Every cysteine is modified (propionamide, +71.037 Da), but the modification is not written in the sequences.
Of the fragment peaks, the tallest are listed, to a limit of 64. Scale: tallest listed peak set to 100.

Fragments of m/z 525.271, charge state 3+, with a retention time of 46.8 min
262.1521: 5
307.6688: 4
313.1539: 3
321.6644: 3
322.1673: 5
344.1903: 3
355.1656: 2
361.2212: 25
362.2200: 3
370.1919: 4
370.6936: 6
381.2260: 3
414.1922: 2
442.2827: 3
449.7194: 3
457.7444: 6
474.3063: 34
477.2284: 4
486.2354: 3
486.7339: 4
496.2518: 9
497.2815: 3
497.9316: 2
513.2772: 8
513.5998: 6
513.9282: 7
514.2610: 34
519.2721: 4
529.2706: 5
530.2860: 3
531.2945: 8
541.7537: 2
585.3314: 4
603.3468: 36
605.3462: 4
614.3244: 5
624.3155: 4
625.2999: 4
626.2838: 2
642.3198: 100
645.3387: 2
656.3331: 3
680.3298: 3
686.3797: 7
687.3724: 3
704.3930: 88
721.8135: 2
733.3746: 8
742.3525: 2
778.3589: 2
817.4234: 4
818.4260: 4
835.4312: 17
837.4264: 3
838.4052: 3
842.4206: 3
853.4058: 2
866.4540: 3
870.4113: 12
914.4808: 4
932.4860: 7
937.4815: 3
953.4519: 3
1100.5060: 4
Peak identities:
ion	m/z
y2	262.1521
b5-NH3++	313.1539
b5++	321.6644
y3-NH3	344.1903
y3	361.2212
b6++	370.1919
b3-H2O	381.2260
y8-H2O++	457.7444
y4	474.3063
b8-H2O++	477.2284
b8++	486.2354
b4-H2O	496.2518
int. RLDQ	513.2772
b4	514.2610
prec-H2O+++	519.2721
b9-H2O++	541.7537
y5-H2O	585.3314
y5	603.3468
a5	614.3244
b5-H2O	624.3155
b5-NH3	625.2999
b5	642.3198
y6-H2O	686.3797
y6-NH3	687.3724
y6	704.3930
y7-H2O	817.4234
y7-H2O iso1	818.4260
y7	835.4312
a7	842.4206
b7	870.4113
y8-H2O	914.4808
y8	932.4860
b8-H2O	953.4519
b9	1100.5060
Candidate peptides:
#1 ERLDQPMTEIVSR (99%)
Modified residues: none; Molecular formula: C65H112N20O23S; Matched intensity: 81%; From protein: Ubiquitin-like modifier-activating enzyme 1 (UBA1, P22314); Location: 1009-1021; Precursor neutral mass: 1572.791 Da

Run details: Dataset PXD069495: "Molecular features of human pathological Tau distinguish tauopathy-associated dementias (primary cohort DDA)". The sample originates from Homo sapiens. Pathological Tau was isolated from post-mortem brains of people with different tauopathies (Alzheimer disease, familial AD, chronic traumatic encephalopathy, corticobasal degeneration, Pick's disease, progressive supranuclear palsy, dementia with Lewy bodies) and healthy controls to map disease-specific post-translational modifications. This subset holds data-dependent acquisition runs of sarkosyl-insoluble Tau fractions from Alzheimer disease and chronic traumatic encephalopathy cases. The sample: material: cerebral cortex; clinical group: Alzheimer disease; extract: sarkosyl-insoluble fraction. Peptides were produced with trypsin as the protease. Acquired on timsTOF Pro.